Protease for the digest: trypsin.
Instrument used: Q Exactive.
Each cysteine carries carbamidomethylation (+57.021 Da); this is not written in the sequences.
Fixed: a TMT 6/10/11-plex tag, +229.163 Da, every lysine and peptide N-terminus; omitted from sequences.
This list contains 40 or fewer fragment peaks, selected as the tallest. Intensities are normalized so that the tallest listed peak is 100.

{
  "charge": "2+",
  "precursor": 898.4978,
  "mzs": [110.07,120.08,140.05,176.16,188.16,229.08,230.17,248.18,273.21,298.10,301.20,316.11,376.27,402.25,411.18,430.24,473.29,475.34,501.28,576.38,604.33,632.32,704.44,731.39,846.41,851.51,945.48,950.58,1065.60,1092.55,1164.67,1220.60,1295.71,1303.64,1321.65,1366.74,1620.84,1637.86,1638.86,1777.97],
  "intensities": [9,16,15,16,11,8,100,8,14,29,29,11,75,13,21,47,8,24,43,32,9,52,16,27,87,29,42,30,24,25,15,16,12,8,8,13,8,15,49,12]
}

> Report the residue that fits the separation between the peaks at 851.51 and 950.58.
The gap is 99.07, which matches valine (V), residue mass 99.07.

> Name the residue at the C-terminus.
K = lysine.

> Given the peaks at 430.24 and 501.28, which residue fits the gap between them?
Difference 71.04, in line with alanine (A) (residue mass 71.04).

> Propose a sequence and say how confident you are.
AEAMVDVFQTVK (99%)

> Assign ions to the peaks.
imm F = 120.08, intact tag = 230.17, a(1) = 273.21, b(1) = 301.20, y(1) = 376.27, a(2) = 402.25, b(2) = 430.24, a(3) = 473.29, y(2) = 475.34, b(3) = 501.28, y(3) = 576.38, a(4) = 604.33, b(4) = 632.32, y(4) = 704.44, b(5) = 731.39, b(6) = 846.41, y(5) = 851.51, b(7) = 945.48, y(6) = 950.58, y(7) = 1065.60, b(8) = 1092.55, y(8) = 1164.67, b(9) = 1220.60, y(9) = 1295.71, b(10)-H2O = 1303.64, b(10) = 1321.65, y(10) = 1366.74

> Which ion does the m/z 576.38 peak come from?
The ion y(3) gives the peak at m/z 576.38; it corresponds to the last 3 residues (TVK), charge 1+.